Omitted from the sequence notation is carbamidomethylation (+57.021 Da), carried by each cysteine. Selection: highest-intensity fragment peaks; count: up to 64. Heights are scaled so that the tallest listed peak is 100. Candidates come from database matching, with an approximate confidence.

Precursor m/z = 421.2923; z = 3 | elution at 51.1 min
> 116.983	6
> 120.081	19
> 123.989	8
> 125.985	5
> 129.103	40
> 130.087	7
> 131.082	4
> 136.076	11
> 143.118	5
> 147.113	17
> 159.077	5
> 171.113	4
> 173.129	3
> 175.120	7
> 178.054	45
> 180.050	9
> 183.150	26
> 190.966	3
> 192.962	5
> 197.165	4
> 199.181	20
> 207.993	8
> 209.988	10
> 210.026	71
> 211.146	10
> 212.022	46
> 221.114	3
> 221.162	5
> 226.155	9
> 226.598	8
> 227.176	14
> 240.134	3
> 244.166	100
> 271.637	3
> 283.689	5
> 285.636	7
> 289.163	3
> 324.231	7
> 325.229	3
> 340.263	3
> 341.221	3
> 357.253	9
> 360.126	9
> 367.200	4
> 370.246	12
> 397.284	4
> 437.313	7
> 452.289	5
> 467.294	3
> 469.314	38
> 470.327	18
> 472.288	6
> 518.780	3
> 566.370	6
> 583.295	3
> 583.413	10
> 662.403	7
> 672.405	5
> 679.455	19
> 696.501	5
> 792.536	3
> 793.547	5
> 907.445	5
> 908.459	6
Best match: KQLVPLLLIPK (confidence 0.99)
Modified residues: none | Calculated monoisotopic mass: 1260.8533 Da | Mass error: +1.4 ppm | Explained intensity: 47% | Backbone bonds with an ion: 8 of 10 | Measured neutral mass: 1260.855 Da | Residues the ladder does not order: K1-L3
Assigned peaks: 120.081 b2-H2O^2; 129.103 y1-H2O; 130.087 y1-NH3; 147.113 y1; 226.155 b4-H2O^2; 240.134 b2-NH3; 244.166 y2; 283.689 b5^2; 324.231 int. PLL; 340.263 int. LLL; 341.221 int. QLV; 357.253 y3; 370.246 b3; 397.284 y7^2; 437.313 int. PLLL; 452.289 b4-NH3; 469.314 b4; 470.327 y4; 566.370 b5; 583.413 y5; 679.455 b6; 696.501 y6; 792.536 b7; 793.547 y7

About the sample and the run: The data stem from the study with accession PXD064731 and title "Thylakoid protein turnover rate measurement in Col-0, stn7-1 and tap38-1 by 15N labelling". The sample originates from Arabidopsis thaliana. The sample: strain: Col-0; genotype: wild type; treatment: 15N metabolic labelling. For digestion, trypsin was used. MS2 spectra: HCD, acquired on Orbitrap Exploris 240.